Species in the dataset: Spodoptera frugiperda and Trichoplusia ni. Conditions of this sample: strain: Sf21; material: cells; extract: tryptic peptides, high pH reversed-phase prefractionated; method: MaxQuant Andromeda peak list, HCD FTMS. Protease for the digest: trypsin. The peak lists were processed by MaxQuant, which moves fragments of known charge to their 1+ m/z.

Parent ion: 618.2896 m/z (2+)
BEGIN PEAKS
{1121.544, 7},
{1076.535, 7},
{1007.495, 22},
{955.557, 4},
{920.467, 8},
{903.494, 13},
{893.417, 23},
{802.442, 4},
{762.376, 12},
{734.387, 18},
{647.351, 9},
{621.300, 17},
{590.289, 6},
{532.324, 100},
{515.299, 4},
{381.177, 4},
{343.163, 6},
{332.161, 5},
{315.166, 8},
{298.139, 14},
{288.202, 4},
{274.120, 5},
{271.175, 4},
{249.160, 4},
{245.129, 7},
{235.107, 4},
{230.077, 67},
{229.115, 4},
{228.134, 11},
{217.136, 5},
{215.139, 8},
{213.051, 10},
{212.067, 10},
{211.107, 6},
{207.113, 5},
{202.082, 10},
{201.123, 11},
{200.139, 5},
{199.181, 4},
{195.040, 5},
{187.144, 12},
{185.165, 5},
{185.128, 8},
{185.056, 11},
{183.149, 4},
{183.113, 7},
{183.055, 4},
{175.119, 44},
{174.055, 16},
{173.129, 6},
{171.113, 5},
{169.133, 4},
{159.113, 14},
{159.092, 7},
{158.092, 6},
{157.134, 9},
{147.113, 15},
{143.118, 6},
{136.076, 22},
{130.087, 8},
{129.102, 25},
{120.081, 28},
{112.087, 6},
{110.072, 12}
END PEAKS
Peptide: NN(deam)IMDDPFIR [0.55]; N(deam)NIMDDPFIR [0.45]
Neutral mass: 1234.565 Da
Peak assignments (first sequence):
imm. R-NH3	112.09
imm. F	120.08
y(1)-NH3	158.09
y(1)	175.12
a(2)	202.08
b(2)-H2O	212.07
b(2)-NH3	213.05
internal-IM-CO	217.14
b(2)	230.08
internal-IM	245.13
y(2)-NH3	271.18
y(2)	288.20
a(3)	315.17
b(3)	343.16
y(4)-NH3	515.30
y(4)	532.32
y(5)	647.35
y(6)	762.38
y(7)	893.42